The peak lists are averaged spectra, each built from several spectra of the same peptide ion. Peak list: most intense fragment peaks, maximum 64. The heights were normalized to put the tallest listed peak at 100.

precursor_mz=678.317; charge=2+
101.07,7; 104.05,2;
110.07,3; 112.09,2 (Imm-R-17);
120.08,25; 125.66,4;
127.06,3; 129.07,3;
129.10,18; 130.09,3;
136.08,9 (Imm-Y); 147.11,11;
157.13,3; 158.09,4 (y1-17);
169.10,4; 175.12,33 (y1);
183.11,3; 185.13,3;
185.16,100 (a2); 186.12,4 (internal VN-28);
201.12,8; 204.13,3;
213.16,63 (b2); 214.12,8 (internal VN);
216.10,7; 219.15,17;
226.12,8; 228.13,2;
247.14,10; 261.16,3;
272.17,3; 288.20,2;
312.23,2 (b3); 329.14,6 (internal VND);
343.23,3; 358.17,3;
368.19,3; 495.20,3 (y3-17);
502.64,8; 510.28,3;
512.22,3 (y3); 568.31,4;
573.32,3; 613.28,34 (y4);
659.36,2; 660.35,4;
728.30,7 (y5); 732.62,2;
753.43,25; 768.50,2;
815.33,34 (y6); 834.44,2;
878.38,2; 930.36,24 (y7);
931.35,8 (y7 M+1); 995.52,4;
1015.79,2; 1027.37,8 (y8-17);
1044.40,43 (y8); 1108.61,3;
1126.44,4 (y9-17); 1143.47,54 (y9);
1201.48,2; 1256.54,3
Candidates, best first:
* VIVNDSDTC[Propionamide]YR - almost certain
Modifications: propionamide on C9
Calculated mass: 1354.6187 Da
Matched intensity: 66%
Bonds covered: 8 of 10
From protein: Bifunctional (p)ppGpp synthase/hydrolase SpoT (spoT, P0AG24)
Location: 265-275

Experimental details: Organism of origin: Escherichia coli. Method used for fragmentation: HCD.